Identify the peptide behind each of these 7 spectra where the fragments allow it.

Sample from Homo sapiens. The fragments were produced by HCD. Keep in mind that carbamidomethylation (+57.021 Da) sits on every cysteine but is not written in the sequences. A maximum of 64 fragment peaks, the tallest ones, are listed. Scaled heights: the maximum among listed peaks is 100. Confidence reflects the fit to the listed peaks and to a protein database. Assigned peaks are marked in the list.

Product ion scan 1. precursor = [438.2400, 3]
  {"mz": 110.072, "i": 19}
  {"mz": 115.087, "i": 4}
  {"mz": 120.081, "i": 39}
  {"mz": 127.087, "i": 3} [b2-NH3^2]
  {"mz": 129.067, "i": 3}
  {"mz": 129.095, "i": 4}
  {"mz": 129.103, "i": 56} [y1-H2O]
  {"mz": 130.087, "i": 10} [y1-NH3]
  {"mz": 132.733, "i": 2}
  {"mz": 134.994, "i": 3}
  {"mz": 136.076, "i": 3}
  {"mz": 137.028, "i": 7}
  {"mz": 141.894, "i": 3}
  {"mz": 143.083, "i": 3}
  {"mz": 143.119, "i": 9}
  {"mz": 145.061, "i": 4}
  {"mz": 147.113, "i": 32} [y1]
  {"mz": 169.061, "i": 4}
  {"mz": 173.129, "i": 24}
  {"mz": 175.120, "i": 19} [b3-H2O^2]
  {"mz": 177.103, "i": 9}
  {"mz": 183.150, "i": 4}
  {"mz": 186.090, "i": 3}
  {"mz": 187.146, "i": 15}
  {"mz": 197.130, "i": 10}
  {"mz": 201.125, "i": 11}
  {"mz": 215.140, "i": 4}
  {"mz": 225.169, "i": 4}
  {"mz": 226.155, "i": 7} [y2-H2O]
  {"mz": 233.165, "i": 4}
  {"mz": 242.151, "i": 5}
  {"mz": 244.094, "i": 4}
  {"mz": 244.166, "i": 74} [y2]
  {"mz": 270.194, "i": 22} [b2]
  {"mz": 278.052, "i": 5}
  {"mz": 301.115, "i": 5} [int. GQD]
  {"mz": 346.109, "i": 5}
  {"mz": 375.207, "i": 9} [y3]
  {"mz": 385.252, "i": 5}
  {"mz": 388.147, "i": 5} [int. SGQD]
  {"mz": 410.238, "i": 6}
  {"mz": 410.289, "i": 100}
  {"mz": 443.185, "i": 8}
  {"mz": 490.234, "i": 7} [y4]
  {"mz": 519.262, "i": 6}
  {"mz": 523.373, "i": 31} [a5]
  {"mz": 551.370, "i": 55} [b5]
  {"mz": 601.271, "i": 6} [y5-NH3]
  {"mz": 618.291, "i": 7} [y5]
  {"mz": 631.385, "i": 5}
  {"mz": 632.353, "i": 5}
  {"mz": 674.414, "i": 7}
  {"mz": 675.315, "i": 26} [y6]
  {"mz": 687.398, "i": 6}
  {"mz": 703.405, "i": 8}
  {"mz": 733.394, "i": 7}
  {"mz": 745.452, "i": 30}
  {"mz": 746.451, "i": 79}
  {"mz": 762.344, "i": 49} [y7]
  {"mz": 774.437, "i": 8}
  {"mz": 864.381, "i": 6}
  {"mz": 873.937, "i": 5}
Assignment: RLPALSGQDMPK
Reliability: very likely

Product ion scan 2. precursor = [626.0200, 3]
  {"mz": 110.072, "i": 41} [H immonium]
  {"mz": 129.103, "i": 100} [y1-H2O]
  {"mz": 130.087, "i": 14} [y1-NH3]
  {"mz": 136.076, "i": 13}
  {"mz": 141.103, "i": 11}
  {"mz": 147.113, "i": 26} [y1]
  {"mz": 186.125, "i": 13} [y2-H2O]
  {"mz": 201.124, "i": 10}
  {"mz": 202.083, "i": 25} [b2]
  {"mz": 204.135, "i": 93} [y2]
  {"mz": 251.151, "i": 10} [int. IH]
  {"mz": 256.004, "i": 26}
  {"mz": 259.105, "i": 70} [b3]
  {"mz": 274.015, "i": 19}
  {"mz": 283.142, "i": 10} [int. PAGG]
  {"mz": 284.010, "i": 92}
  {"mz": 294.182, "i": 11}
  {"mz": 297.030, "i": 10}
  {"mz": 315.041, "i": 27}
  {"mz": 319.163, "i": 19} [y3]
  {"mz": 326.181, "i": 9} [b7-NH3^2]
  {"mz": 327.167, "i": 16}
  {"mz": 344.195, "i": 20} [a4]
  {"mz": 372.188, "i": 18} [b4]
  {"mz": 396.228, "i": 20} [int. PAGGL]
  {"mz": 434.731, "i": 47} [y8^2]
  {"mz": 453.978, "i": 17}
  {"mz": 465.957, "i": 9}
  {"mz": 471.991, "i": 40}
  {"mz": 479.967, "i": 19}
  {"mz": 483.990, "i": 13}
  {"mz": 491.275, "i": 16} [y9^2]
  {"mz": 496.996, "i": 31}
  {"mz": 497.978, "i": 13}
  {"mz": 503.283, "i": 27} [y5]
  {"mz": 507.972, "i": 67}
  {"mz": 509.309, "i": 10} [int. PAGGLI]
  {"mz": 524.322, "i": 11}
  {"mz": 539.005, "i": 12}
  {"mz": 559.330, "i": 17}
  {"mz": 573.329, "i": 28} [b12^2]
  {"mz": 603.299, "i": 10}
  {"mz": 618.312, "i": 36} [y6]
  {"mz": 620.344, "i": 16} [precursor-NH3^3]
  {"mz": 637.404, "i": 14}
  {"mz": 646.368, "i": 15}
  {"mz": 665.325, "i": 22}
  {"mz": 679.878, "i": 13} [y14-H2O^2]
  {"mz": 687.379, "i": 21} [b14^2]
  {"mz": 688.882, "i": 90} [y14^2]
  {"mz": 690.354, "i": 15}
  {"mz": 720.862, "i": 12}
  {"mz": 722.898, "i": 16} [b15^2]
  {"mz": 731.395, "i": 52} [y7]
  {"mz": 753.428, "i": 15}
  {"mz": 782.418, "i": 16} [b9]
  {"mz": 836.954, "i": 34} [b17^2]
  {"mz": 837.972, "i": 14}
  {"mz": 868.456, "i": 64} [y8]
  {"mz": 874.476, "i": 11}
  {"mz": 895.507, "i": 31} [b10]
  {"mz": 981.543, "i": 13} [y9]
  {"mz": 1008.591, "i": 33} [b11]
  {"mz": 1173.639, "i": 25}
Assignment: SNGLKPAGGLIHLDALDGK
Reliability: near certain

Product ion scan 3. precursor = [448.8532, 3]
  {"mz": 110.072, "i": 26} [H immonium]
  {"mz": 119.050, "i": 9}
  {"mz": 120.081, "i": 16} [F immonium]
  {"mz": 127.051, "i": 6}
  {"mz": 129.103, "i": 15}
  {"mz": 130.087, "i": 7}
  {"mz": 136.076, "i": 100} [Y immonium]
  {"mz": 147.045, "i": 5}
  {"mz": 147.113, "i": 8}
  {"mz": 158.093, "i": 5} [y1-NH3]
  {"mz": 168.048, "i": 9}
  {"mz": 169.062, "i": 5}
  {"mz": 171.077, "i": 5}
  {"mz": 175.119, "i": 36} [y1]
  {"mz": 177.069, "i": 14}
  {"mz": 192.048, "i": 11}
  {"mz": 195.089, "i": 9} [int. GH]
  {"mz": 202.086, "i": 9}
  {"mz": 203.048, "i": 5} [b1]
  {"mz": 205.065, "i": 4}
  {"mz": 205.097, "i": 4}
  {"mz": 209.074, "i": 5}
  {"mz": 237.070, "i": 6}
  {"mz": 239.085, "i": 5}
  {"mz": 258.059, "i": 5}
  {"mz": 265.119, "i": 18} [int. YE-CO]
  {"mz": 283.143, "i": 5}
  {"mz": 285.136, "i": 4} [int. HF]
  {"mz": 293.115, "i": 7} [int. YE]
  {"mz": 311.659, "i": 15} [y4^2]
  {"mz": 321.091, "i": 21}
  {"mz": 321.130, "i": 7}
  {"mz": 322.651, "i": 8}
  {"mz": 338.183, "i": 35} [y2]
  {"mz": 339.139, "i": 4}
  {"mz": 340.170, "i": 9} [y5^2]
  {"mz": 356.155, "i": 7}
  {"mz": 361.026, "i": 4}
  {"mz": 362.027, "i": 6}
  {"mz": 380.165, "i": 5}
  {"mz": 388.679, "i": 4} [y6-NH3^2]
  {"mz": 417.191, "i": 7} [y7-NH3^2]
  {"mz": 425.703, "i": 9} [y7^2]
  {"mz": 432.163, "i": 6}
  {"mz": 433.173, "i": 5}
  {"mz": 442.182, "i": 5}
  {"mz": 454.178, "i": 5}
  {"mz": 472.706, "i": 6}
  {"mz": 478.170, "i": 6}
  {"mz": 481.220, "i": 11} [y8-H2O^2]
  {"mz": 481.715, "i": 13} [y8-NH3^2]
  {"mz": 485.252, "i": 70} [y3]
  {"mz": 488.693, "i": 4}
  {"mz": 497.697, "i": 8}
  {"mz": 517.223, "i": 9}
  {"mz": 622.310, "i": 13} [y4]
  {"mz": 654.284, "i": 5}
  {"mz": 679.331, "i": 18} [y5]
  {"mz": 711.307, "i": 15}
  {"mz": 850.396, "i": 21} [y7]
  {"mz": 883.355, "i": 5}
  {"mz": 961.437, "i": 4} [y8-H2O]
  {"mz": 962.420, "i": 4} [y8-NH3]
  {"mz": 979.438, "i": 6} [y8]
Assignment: (ac)-CYEGNGHFYR
Reliability: near certain

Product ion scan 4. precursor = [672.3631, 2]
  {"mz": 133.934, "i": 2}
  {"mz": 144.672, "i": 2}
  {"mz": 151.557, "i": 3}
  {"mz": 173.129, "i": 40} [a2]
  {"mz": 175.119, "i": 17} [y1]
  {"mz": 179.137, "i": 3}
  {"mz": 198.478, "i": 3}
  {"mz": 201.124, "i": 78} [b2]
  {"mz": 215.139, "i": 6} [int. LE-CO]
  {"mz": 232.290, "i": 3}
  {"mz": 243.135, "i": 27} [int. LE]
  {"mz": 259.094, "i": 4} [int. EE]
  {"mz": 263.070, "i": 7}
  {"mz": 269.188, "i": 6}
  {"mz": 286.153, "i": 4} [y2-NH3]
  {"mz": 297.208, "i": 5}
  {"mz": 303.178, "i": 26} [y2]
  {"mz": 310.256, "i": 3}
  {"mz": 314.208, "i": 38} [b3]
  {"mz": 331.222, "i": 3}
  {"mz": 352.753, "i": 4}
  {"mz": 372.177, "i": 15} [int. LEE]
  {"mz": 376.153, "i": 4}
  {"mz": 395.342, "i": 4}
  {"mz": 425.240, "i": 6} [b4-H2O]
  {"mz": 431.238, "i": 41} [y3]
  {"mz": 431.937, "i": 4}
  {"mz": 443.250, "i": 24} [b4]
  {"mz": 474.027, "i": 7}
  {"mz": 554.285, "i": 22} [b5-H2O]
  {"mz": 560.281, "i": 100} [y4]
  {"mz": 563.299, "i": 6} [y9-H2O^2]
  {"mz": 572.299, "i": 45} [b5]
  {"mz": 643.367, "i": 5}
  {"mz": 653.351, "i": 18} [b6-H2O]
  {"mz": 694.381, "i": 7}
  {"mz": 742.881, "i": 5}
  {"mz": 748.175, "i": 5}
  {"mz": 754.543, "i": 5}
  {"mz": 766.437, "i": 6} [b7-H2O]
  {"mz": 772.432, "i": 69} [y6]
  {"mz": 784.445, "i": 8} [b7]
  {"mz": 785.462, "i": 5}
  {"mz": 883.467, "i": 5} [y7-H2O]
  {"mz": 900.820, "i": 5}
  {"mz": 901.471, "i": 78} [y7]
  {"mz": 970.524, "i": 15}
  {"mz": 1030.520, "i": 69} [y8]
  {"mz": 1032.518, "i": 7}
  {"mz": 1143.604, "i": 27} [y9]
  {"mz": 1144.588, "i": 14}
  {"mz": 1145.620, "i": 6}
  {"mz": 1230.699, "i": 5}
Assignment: SLLEEVLEQQR
Reliability: near certain

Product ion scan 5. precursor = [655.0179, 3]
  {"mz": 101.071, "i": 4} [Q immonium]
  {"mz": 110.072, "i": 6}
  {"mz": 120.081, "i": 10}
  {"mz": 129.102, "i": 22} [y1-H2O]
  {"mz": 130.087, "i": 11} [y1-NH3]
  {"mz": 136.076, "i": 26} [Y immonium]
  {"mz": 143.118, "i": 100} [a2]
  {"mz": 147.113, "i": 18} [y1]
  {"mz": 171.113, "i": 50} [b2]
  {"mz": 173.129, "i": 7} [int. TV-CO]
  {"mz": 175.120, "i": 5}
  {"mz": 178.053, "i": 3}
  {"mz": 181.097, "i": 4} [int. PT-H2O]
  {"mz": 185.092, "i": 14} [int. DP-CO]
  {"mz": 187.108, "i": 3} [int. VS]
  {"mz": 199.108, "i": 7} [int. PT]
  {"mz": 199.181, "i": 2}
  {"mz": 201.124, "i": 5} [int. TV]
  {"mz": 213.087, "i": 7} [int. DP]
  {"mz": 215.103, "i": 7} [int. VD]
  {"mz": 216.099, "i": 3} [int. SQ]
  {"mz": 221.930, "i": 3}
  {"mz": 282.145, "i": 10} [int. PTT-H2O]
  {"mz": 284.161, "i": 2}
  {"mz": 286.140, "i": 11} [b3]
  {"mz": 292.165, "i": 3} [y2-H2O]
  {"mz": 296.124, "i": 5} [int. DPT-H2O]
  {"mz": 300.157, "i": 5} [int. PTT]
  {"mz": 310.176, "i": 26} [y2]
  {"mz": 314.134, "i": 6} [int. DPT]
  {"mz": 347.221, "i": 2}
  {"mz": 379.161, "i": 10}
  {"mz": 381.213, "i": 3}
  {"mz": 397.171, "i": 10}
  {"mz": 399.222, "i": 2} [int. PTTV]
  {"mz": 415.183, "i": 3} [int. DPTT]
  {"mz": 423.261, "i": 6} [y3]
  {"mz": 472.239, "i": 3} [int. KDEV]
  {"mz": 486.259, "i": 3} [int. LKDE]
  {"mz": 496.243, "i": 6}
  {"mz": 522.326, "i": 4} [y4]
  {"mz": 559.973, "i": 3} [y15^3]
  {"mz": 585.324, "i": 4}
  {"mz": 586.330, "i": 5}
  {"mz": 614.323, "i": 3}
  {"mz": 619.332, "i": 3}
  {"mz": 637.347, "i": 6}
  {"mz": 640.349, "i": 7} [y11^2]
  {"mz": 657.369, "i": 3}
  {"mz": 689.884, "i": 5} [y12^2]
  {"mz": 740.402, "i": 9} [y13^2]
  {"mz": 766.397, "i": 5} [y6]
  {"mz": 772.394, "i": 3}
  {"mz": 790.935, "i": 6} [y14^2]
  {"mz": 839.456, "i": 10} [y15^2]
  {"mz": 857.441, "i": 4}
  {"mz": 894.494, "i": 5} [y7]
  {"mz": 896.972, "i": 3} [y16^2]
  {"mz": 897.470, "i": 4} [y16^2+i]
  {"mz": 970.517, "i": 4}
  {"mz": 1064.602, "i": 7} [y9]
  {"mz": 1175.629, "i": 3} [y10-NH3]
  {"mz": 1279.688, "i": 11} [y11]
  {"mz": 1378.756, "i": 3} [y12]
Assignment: AVDPTTVSQGLKDEVLYK
Reliability: near certain

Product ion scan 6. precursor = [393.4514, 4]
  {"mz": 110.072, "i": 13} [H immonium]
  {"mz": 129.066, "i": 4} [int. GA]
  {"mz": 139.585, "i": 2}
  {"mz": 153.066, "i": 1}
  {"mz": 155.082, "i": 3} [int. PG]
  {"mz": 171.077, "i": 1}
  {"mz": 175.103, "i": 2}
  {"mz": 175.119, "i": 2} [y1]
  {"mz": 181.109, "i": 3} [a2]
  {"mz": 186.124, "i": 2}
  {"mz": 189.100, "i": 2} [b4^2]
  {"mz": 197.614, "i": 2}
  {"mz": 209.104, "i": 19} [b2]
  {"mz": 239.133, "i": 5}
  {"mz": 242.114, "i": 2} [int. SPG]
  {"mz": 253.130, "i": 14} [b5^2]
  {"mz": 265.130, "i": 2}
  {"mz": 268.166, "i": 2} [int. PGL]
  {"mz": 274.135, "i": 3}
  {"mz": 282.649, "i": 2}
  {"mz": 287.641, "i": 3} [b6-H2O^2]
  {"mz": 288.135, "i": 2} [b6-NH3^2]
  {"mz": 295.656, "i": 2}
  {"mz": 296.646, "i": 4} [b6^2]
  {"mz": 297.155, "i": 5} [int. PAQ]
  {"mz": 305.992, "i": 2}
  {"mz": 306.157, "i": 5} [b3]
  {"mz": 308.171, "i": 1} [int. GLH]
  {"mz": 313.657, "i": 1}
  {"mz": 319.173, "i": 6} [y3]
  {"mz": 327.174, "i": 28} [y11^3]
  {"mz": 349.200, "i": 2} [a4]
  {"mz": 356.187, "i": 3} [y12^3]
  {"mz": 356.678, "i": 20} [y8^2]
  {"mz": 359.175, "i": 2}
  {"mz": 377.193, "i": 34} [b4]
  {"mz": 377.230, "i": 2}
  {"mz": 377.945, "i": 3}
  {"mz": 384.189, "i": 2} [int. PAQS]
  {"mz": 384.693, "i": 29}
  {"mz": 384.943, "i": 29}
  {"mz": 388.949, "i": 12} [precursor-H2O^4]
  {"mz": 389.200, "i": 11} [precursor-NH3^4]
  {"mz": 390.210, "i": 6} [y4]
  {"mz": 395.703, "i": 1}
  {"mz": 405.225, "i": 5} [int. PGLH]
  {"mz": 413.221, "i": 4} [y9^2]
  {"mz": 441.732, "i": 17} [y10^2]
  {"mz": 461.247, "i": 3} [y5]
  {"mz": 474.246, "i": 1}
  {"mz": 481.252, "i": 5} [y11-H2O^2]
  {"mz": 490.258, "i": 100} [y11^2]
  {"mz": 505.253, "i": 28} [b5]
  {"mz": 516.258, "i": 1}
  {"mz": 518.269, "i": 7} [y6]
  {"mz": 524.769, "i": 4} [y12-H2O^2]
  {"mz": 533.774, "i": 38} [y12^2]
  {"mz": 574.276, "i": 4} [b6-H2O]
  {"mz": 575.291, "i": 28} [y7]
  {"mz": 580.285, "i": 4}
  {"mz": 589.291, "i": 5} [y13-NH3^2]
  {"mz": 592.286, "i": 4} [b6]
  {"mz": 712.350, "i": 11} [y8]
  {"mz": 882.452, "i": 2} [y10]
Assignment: HAPAQSPGLHGGAAGSR
Reliability: near certain

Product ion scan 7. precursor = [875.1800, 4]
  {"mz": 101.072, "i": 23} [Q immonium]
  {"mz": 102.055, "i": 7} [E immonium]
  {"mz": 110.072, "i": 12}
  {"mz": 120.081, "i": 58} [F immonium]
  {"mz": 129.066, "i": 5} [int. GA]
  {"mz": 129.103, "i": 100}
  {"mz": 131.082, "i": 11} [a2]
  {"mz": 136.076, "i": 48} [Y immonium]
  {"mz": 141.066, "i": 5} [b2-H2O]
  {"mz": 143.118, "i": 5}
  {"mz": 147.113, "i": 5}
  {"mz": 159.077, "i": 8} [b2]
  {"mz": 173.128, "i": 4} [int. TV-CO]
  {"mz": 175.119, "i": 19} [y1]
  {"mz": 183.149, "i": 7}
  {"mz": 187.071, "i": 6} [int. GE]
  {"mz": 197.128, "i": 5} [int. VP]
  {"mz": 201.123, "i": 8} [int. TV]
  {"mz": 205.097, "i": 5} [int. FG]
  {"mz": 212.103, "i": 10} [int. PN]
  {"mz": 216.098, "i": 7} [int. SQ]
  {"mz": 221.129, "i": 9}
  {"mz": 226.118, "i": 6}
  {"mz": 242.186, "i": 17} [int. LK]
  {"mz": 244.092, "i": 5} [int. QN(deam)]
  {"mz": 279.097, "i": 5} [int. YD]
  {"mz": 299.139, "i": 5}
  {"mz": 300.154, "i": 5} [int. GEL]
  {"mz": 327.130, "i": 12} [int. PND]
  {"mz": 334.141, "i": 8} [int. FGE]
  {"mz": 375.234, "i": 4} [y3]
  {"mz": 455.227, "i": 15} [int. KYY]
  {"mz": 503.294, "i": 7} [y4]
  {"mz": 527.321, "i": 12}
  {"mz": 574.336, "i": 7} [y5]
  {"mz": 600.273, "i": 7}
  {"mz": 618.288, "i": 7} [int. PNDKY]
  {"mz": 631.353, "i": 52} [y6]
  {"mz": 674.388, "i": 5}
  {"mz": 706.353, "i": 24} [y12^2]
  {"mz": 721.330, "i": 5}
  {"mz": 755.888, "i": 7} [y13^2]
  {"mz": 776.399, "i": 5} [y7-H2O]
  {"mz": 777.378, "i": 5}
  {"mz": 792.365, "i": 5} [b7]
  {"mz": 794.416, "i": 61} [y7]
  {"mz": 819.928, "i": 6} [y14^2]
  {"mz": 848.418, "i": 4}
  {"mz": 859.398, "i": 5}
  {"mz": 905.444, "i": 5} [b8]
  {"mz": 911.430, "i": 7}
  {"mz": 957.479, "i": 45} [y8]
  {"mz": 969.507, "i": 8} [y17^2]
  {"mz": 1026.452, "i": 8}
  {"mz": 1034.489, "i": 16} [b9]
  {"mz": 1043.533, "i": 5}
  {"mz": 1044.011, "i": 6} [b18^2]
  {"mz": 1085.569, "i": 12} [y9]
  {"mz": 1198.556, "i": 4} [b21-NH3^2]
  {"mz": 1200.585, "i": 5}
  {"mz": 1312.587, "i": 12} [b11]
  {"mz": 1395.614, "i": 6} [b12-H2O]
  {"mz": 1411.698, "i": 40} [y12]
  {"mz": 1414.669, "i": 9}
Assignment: ASQN(deam)SFRIEYDTFGELKVPNDKYYGAQTVR
Reliability: likely
Not ruled out: ASQ(deam)NSFRIEYDTFGELKVPNDKYYGAQTVR (long shot)
These differ only in where the modification sits.